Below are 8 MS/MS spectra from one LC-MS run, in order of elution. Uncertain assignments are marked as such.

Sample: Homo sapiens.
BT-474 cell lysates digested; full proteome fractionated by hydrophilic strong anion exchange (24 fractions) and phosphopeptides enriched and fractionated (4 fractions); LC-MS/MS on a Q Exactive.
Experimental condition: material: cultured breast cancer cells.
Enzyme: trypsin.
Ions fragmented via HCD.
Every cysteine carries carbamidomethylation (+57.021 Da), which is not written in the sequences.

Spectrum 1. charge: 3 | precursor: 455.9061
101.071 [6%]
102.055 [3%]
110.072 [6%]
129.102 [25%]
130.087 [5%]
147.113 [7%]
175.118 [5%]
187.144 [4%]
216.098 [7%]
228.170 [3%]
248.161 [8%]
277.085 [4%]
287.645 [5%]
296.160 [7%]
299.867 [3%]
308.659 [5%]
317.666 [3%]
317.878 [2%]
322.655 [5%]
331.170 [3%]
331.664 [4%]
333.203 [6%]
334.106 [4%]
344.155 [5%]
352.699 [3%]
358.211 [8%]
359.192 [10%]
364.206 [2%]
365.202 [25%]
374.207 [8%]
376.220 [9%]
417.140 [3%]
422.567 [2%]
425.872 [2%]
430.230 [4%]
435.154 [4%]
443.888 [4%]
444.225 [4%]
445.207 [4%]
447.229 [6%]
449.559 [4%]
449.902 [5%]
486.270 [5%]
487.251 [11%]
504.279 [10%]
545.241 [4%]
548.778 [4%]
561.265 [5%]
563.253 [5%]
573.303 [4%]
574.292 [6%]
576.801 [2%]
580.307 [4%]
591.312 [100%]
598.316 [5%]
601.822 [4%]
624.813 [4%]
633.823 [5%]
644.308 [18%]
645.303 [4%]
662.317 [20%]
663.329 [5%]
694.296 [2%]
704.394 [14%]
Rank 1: VKM[+15.9949]EGTISQQTK (99%)
Explained intensity: 74%
Source protein: Citron Rho-interacting kinase (CIT, O14578)
Residues the ladder does not order: M3-G5
Marked peaks: 591.312 -> y5 | 129.102 -> y1-H2O | 662.317 -> b6 | 644.308 -> b6-H2O | 704.394 -> y6 | 487.251 -> y4-NH3 | 504.279 -> y4 | 359.192 -> y3-NH3 | 376.220 -> y3 | 358.211 -> y3-H2O | 248.161 -> y2 | 147.113 -> y1 | 296.160 -> y5^2+ | 216.098 -> int. SQ | 101.071 -> Imm-Q | 574.292 -> y5-NH3 | 322.655 -> b6-H2O^2+ | 344.155 -> int. SQQ | 130.087 -> y1-NH3 | 486.270 -> y4-H2O | 633.823 -> y11^2+ | 561.265 -> b5 | 598.316 -> b6-CH4SO | 449.902 -> precursor-H2O^3+ | 287.645 -> y5-NH3^2+ | 624.813 -> y11-H2O^2+ | 435.154 -> int. M[+15.9949]EGT | 331.664 -> b6^2+ | 445.207 -> int. SQQT | 601.822 -> y11-CH4SO^2+ | 573.303 -> y5-H2O | 277.085 -> int. M[+15.9949]E | 430.230 -> int. TISQ | 334.106 -> int. M[+15.9949]EG | 228.170 -> b2 | 352.699 -> y6^2+ | 102.055 -> Imm-E

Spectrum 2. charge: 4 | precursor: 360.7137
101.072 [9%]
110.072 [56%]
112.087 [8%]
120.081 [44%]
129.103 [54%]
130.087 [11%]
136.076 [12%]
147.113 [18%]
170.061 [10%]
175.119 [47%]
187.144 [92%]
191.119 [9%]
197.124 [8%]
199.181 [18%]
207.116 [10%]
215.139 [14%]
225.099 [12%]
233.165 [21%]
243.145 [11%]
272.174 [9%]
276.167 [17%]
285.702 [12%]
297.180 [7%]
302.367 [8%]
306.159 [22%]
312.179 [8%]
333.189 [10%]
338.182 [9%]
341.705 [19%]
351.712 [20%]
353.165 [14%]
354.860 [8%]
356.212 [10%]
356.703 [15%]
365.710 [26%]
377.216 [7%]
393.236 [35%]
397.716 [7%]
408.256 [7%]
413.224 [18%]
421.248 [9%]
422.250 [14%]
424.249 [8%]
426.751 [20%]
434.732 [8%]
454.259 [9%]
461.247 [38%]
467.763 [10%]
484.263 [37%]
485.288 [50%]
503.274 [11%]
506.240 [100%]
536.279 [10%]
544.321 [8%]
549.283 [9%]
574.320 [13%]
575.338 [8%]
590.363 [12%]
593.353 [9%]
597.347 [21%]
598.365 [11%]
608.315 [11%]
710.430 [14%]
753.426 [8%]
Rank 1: RVHISHLLAHTR (99%)
Explained intensity: 37%
Source protein: Ephrin type-B receptor 3 (EPHB3, P54753)
Residues the ladder does not order: R1-H3
Marked peaks: 110.072 -> Imm-H | 175.119 -> y1 | 120.081 -> b2-NH3^2+ | 484.263 -> y4 | 393.236 -> b3 | 365.710 -> b6^2+ | 597.347 -> y5 | 413.224 -> y3 | 276.167 -> y2 | 356.703 -> b6-H2O^2+ | 422.250 -> b7^2+ | 710.430 -> y6 | 356.212 -> precursor-H2O^4+ | 467.763 -> y8^2+ | 207.116 -> y3^2+ | 338.182 -> int. HIS | 593.353 -> b5 | 197.124 -> b3^2+ | 312.179 -> y8^3+ | 424.249 -> y7^2+ | 112.087 -> Imm-R-NH3 | 575.338 -> b5-H2O | 297.180 -> b5^2+

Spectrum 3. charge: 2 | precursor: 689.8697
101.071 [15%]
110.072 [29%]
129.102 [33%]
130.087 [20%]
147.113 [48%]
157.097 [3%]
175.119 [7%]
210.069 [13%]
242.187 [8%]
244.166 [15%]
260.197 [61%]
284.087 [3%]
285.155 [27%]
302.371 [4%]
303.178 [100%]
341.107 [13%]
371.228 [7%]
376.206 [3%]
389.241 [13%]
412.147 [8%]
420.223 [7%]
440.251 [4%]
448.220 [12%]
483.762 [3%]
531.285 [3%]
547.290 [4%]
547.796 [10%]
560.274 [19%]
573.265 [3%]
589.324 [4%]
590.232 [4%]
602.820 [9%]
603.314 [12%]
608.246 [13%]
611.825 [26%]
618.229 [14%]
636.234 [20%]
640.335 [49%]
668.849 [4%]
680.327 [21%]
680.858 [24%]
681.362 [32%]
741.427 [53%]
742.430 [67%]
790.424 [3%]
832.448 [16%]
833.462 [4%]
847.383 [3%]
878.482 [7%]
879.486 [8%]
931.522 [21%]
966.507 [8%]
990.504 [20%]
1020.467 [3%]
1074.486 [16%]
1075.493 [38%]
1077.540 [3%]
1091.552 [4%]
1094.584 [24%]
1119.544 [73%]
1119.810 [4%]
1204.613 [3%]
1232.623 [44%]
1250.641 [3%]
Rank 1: VGQYVSRAEELK (99%)
Explained intensity: 56%
Source protein: Serine/threonine-protein kinase ULK3 (ULK3, Q6PHR2)
Residues the ladder does not order: S6-R7, A8-E9
Marked peaks: 1119.544 -> b10 | 260.197 -> y2 | 640.335 -> y11^2+ | 147.113 -> y1 | 1232.623 -> b11 | 129.102 -> a2 | 681.362 -> precursor-NH3^2+ | 285.155 -> b3 | 611.825 -> y10^2+ | 680.858 -> precursor-H2O^2+ | 1094.584 -> y9 | 931.522 -> y8 | 990.504 -> b9 | 130.087 -> y1-NH3 | 560.274 -> b10^2+ | 832.448 -> y7 | 101.071 -> Imm-Q | 389.241 -> y3 | 603.314 -> y10-NH3^2+ | 448.220 -> b4 | 547.796 -> y9^2+ | 602.820 -> y10-H2O^2+ | 242.187 -> y2-H2O | 371.228 -> y3-H2O | 420.223 -> a4 | 589.324 -> y5 | 1091.552 -> a10 | 547.290 -> b5 | 157.097 -> b2 | 790.424 -> b7

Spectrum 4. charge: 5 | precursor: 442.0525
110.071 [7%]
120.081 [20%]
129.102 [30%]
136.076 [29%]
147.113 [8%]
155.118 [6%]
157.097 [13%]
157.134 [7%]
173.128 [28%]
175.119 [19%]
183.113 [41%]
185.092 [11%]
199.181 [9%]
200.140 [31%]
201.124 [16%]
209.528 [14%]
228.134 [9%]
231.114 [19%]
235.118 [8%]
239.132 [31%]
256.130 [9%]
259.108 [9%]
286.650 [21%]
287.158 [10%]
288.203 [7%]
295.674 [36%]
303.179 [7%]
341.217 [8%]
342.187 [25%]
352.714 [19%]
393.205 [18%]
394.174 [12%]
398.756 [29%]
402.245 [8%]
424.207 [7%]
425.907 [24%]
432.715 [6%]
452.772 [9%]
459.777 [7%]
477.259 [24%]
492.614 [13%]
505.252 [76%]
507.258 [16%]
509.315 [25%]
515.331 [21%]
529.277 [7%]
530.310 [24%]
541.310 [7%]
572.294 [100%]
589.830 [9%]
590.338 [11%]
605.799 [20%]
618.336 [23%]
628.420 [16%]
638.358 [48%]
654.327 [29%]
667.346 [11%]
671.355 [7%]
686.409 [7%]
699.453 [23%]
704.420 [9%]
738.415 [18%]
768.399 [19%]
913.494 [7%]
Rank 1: ARNYLLSLPHKNKVPWNR (99%)
Explained intensity: 49%
Source protein: Mitogen-activated protein kinase 1 (MAPK1, P28482)
Residues the ladder does not order: A1-N3, S7-L8, H10-K11, N12-V14, P15-N17
Marked peaks: 572.294 -> y4 | 505.252 -> b4 | 638.358 -> y10^2+ | 183.113 -> int. LS-H2O | 136.076 -> Imm-Y | 173.128 -> int. LS-CO | 342.187 -> b3 | 530.310 -> y13^3+ | 477.259 -> a4 | 425.907 -> y10^3+ | 618.336 -> b5 | 286.650 -> y4^2+ | 175.119 -> y1 | 738.415 -> y12^2+ | 201.124 -> int. LS | 492.614 -> y12^3+ | 590.338 -> a5 | 589.830 -> y9^2+ | 704.420 -> int. PHKNKV | 235.118 -> int. PH | 913.494 -> y7 | 110.071 -> Imm-H

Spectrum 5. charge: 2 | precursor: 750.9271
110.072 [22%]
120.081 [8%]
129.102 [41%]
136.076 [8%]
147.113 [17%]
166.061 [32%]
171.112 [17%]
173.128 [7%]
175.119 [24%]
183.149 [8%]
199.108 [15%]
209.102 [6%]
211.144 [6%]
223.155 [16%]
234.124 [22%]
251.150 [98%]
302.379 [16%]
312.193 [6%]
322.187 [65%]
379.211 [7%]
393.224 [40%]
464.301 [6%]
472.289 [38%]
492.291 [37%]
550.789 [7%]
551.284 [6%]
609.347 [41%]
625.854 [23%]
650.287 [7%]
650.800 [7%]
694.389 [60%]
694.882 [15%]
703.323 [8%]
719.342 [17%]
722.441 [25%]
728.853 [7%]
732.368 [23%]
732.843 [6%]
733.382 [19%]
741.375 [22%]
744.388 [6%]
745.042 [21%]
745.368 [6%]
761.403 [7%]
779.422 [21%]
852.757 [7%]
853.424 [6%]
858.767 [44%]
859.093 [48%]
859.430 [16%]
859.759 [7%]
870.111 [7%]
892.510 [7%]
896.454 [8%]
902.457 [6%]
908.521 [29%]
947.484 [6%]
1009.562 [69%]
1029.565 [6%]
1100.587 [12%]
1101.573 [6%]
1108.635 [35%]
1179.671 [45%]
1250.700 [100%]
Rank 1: IHAAVTWIHPVTR (99%)
Explained intensity: 61%
Source protein: Mitogen-activated protein kinase kinase kinase kinase 2 (MAP4K2, Q12851)
Residues the ladder does not order: P10-T12
Marked peaks: 1250.700 -> y11 | 251.150 -> b2 | 1009.562 -> y8 | 322.187 -> b3 | 694.389 -> y12^2+ | 1179.671 -> y10 | 609.347 -> y5 | 393.224 -> b4 | 472.289 -> y4 | 492.291 -> b5 | 1108.635 -> y9 | 908.521 -> y7 | 722.441 -> y6 | 175.119 -> y1 | 625.854 -> y11^2+ | 110.072 -> Imm-H | 779.422 -> b7 | 171.112 -> int. AV | 223.155 -> a2 | 379.211 -> int. HAAV | 892.510 -> b8 | 761.403 -> b7-H2O | 209.102 -> int. HA | 1029.565 -> b9 | 464.301 -> a5

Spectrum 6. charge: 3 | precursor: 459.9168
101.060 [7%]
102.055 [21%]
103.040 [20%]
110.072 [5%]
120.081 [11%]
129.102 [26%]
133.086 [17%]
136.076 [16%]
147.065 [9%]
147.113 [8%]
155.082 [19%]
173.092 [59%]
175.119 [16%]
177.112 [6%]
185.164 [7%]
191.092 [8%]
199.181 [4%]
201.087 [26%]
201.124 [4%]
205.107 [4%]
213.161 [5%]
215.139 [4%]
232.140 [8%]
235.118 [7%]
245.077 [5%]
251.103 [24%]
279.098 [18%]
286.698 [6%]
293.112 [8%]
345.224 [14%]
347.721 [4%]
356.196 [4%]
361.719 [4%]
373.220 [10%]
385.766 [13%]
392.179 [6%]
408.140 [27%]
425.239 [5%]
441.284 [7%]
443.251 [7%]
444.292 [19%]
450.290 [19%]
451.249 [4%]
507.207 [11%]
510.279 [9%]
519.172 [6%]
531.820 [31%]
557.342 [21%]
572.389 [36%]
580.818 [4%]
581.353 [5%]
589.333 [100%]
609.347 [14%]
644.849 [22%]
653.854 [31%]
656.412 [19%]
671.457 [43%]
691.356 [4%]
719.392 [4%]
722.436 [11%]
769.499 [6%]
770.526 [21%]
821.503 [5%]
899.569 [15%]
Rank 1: AEDYEVVKVIGR (99%)
Explained intensity: 68%
Source protein: Rho-associated protein kinase 1 (ROCK1, Q13464)
Residues the ladder does not order: none
Marked peaks: 589.333 -> y10^2+ | 173.092 -> a2 | 671.457 -> y6 | 572.389 -> y5 | 531.820 -> y9^2+ | 653.854 -> y11^2+ | 408.140 -> int. EDY | 201.087 -> b2 | 251.103 -> int. DY-CO | 644.849 -> y11-H2O^2+ | 770.526 -> y7 | 102.055 -> Imm-E | 450.290 -> y8^2+ | 444.292 -> y4 | 279.098 -> int. DY | 136.076 -> Imm-Y | 175.119 -> y1 | 899.569 -> y8 | 345.224 -> y3 | 385.766 -> y7^2+ | 507.207 -> int. DYEV | 232.140 -> y2 | 293.112 -> int. YE | 441.284 -> y8-H2O^2+ | 185.164 -> int. VI-CO | 286.698 -> y5^2+ | 392.179 -> int. YEV | 245.077 -> int. ED | 213.161 -> int. VI | 580.818 -> y10-NH3^2+

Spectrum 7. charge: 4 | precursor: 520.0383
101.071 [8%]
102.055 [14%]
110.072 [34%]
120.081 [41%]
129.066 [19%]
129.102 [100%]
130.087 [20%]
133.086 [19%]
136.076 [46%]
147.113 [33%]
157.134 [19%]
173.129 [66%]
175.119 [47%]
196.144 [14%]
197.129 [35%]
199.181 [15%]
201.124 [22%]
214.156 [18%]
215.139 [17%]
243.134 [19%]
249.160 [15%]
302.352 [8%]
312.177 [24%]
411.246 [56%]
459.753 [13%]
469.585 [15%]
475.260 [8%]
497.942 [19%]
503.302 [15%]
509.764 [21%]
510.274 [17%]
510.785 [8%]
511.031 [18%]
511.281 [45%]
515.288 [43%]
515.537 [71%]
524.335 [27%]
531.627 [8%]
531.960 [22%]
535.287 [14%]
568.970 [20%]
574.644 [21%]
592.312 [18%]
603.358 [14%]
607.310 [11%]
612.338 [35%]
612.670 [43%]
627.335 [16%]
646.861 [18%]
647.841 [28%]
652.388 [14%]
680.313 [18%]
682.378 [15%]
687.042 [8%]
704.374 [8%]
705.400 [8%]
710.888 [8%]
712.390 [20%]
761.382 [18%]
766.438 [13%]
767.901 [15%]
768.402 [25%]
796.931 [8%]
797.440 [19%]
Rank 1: QILEGLKYLHDNQIVHR picked at isotope +1 (75%) / Q[+0.9840]ILEGLKYLHDNQIVHR (15%)
Source protein: Mitogen-activated protein kinase kinase kinase 5 (MAP3K5, Q99683)
Marked peaks, taking the likeliest candidate: 515.537 -> precursor-NH3^4+ | 411.246 -> y3 | 175.119 -> y1 | 136.076 -> Imm-Y | 612.670 -> y15^3+ isotope | 515.288 -> precursor-H2O^4+ | 612.338 -> y15^3+ | 110.072 -> Imm-H | 647.841 -> y10^2+ | 524.335 -> y4 | 768.402 -> b13-NH3^2+ | 312.177 -> y2 | 531.960 -> y13^3+ isotope | 509.764 -> y8^2+ | 574.644 -> y14^3+ | 797.440 -> y13^2+ isotope | 214.156 -> a2 | 646.861 -> b11-H2O^2+ | 767.901 -> b13-H2O^2+ | 102.055 -> Imm-E | 652.388 -> y5 | 766.438 -> y6 | 796.931 -> y13^2+ | 101.071 -> a1 | 704.374 -> b12-NH3^2+ | 531.627 -> y13^3+

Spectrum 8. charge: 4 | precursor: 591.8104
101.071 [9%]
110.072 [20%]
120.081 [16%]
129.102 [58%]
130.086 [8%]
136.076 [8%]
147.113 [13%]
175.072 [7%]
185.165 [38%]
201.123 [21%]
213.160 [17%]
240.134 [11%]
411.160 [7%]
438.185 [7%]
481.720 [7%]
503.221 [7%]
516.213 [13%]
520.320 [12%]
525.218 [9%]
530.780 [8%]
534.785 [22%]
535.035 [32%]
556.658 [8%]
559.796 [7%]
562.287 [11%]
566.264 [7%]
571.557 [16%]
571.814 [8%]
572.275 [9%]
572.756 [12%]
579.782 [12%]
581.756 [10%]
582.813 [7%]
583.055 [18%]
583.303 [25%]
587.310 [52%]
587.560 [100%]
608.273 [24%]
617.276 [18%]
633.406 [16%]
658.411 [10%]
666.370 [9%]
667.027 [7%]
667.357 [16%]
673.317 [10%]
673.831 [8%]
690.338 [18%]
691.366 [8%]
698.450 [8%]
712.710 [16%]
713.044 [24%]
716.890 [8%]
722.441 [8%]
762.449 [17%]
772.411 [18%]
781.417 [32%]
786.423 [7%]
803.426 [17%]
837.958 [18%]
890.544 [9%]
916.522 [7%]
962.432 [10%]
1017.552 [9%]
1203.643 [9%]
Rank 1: EVHDSESHQLALQKEILM[+15.9949]LK (99%)
Explained intensity: 57%
Source protein: Serine/threonine-protein kinase MRCK beta (CDC42BPB, Q9Y5S2)
Residues the ladder does not order: E1-V2, D4-E6, S7-H8, L17-L19
Marked peaks: 587.560 -> precursor-NH3^4+ | 129.102 -> y1-H2O | 587.310 -> precursor-H2O^4+ | 535.035 -> y18^4+ isotope | 608.273 -> b11-H2O^2+ | 713.044 -> y18^3+ isotope | 534.785 -> y18^4+ | 201.123 -> a2 | 110.072 -> Imm-H | 617.276 -> b11^2+ | 762.449 -> y6 | 667.357 -> y17^3+ isotope | 633.406 -> y5 | 712.710 -> y18^3+ | 147.113 -> y1 | 516.213 -> b9-H2O^2+ | 520.320 -> y4 | 572.756 -> b10-H2O^2+ | 581.756 -> b10^2+ | 658.411 -> y11^2+ | 101.071 -> Imm-Q | 890.544 -> y7 | 525.218 -> b9^2+ | 556.658 -> y14^3+ | 722.441 -> y12^2+ | 130.086 -> y1-NH3 | 673.831 -> b12^2+ | 698.450 -> y6-CH4SO | 667.027 -> y17^3+